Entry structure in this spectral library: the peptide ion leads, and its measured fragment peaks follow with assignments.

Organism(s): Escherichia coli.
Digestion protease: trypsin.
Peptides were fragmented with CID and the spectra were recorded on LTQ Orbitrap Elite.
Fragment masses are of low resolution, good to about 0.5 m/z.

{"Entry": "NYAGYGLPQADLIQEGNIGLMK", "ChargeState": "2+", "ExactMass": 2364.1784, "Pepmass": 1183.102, "peak_mz": [1626.7,1627.6,1628.6,989.4,722.4,721.2,739.2,732.3,861.4,1330.6,1376.7,1215.5,1798.0,592.0,990.5,704.1,1609.8,694.2,1401.6,1763.7,1796.7,1102.3,1332.6,448.2,1150.5,1044.7,972.4,1504.6,1333.6,1634.8,1103.5,814.2,723.3,1402.8,609.3,740.3,1377.7,1740.7,1216.6,1900.4,1151.2,1918.7,1263.7,693.4,973.4,593.3,561.3,706.3,581.2,711.4,559.1,1358.7,695.3,1487.7,1608.8,1151.8,1331.8,964.7,705.1,1359.7,733.4,1035.3,862.3,1804.5], "rel_int": [100,79,30,26,26,16,16,12,9,9,9,9,8,8,8,8,8,8,8,8,7,7,7,7,7,7,6,6,6,6,6,6,6,5,5,5,5,5,5,5,5,4,4,4,4,4,4,4,4,3,3,3,3,3,3,3,3,3,3,3,3,3,3,3], "label": ["y15","y15 13C","","y9","b7-NH3","b7-H2O","b7","y7","y8","y12","b13","y11","","","y9 13C","","y15-NH3","","y13","","","y10","","y4","b11","","y9-NH3","b14","","","y10 13C","","b7-NH3 13C","y13 13C","b6-NH3","b7 13C","b13 13C","","y11 13C","","","","","","y9-NH3 13C","","y5","","","","","","","b14-NH3","y15-H2O","","y12 13C","","","","y7 13C","b10","y8 13C",""]}
Est. probability: 0.99

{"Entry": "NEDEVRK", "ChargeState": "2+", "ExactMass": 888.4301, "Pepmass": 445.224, "peak_mz": [436.7,646.2,427.4,531.2,243.9,225.9,647.2,388.1,402.2,379.1,426.1,215.9,323.6,359.0,393.1,743.1,418.8,303.0,400.1,317.1,244.9,405.8,628.2,532.2,226.9,422.6,198.9,216.9,180.9,384.1,218.0,401.1,761.2,629.1,410.4,184.9,372.1,403.1,174.9,488.0,341.9,744.1,423.7,147.0,199.9,156.9,384.9,251.0,637.1,513.1,414.1,785.2,266.3,775.2,314.9,274.3,393.8,299.1,379.9,128.9,415.7,360.0,285.0,325.0], "rel_int": [100,61,59,24,24,20,18,18,18,17,14,13,13,11,11,9,8,8,8,8,8,7,7,7,6,6,6,4,4,4,4,4,4,4,4,4,4,4,4,3,3,3,3,3,3,3,3,3,3,3,2,2,2,2,2,2,2,2,2,2,2,2,2,2], "label": ["","y5","","y4","b2","b2-H2O","y5 13C","y6²⁺","y3","y6-H2O²⁺","","a2","y5²⁺","b3","","b6","","y2","","","","","y5-H2O","y4 13C","","","","","","y3-H2O","","","","","","","","y3 13C","","b4","b3-NH3","b6 13C","","y1","","","","","","y4-H2O","","","","y6","","","","","","","","b3 13C","y2-H2O",""]}
Est. probability: 0.99

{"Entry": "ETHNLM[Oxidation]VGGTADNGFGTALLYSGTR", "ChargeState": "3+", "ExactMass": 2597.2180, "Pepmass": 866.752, "peak_mz": [664.2,583.2,696.2,1038.4,712.2,665.2,809.3,663.2,849.2,420.1,848.3,880.4,826.3,850.9,1165.3,1039.4,697.2,771.9,842.5,535.1,858.0,1020.3,584.2,810.3,333.1,780.7,942.9,943.8,1008.4,646.2,841.2,827.4,838.3,939.5,713.3,461.2,753.2,736.2,999.4,1125.5,536.3,981.4,405.0,1164.3,881.5,834.5,406.1,824.2,1166.3,1000.7,855.4,836.3,567.1,801.1,1133.4,1124.6,1242.4,1116.3,1009.3,1167.3,1089.9,895.3,854.6,421.2], "rel_int": [100,58,40,38,35,33,31,29,28,25,24,22,22,21,21,17,16,16,16,16,15,15,14,12,12,12,11,11,11,11,11,11,11,10,10,9,9,9,9,8,8,8,8,8,8,8,8,8,8,8,8,8,7,7,7,7,7,7,6,6,6,6,6,6], "label": ["","y5","y6","y10","","","y7","","","y4","","y8","","y17²⁺ or b17-H2O²⁺","","y10 13C","y6 13C","y15²⁺ or b15-H2O²⁺","","","","","y5 13C","y7 13C","y3","b15²⁺","b19-H2O²⁺","","b20²⁺","","b7","","","","","","","y14²⁺","b20-H2O²⁺","","","y9","","","y8 13C","","","b7-NH3","","","","","","","b22²⁺","","","","","","b21²⁺","b18²⁺","",""]}
Est. probability: 0.99

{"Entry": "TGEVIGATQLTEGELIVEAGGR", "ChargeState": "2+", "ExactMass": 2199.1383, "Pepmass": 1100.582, "peak_mz": [588.4,1230.5,1700.8,1000.5,1612.8,970.5,1711.8,814.4,1129.5,1343.6,489.2,701.5,1471.9,1572.8,1182.6,839.3,1344.8,1053.5,1499.7,943.8,1594.9,1200.7,1701.9,610.2,1682.9,1644.0,952.4,857.6,387.2,1840.9,628.2,500.1,1071.6,711.5,1386.7,360.1,1373.7,1613.8,1573.8,845.4,1001.4,1368.7,772.6,1325.6,1082.5,1911.9,890.1,891.2,1455.1,1083.6,1239.4,1148.5,665.5,1713.0,1482.5,1130.5,1472.8,907.8,1228.9,497.4,1186.1,1064.4,1021.7,583.5], "rel_int": [100,89,66,65,60,56,53,47,46,45,42,38,35,29,28,26,24,22,20,20,19,19,18,17,17,16,16,15,15,15,14,14,14,14,13,13,13,12,11,11,11,11,10,10,10,10,10,10,10,9,9,9,9,9,9,8,8,8,8,8,8,8,7,7], "label": ["y6","y12","y17","y10","b16","b10","b17","y8","y11","y13","y5","y7","y14","y15","b12-H2O","b9-H2O","y13 13C","b11-H2O","b15","","","b12","y17 13C","b7-H2O","y17-H2O","","b10-H2O","b9","b4","b18","b7","b5","b11","b8-H2O","b14","y4","","b16 13C","y15 13C","","y10 13C","b14-H2O","","y13-H2O","","b19","","","","","","","","b17 13C","","y11 13C","y14 13C","y18²⁺","","","","","y20²⁺",""]}
Est. probability: 0.99